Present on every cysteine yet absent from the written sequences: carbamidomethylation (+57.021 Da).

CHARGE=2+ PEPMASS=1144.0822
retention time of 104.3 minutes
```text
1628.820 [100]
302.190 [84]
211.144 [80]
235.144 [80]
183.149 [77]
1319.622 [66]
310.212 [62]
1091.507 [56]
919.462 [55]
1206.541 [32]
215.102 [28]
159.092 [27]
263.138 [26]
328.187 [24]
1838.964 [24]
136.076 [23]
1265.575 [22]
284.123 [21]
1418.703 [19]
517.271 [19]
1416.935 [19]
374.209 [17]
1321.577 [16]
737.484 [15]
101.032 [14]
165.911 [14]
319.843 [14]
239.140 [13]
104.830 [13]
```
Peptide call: YVGEPIPLVLDGDETCLQLR
Match confidence: 0.90
Modifications: only the fixed ones
Elemental formula: C101H163N25O33S
Cleavages seen: 8 of 19
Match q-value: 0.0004
Protein: Aminopeptidase N (PTTT1_LOCUS22164, A0A8J9T5D8)
Protein positions: 9-28
Measured neutral mass: 2286.150 Da
Order taken from the database: Y1-V2, G3-E4, P5-I6, P7-L8, G12-D13, E14-R20
What each peak is:
Y immonium 136.08
PI-28 internal 183.15
PI internal 211.14
a2 235.14
b2 263.14
GEP internal 284.12
PLV internal 310.21
VLD internal 328.19
y7 919.46
y9 1091.51
y10 1206.54
y11 1319.62
y12 1418.70
y14 1628.82
y16 1838.96

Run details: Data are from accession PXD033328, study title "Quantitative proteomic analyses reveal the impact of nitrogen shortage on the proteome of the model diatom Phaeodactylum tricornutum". Sampled organism(s): Phaeodactylum tricornutum. The study provides a reference proteome of the model diatom Phaeodactylum tricornutum under nitrogen shortage. Cells were grown for 7 days in triplicate flasks in nitrogen-rich (10N10P) or nitrate-free (00N10P) artificial seawater medium, and proteomes were compared by label-free quantitative proteomics. Sample conditions: strain: Pt1 CCMP2561; material: cells; time: 7 days. Protein cleavage by trypsin. The instrument in this experiment was Q Exactive HF; ions were fragmented by HCD.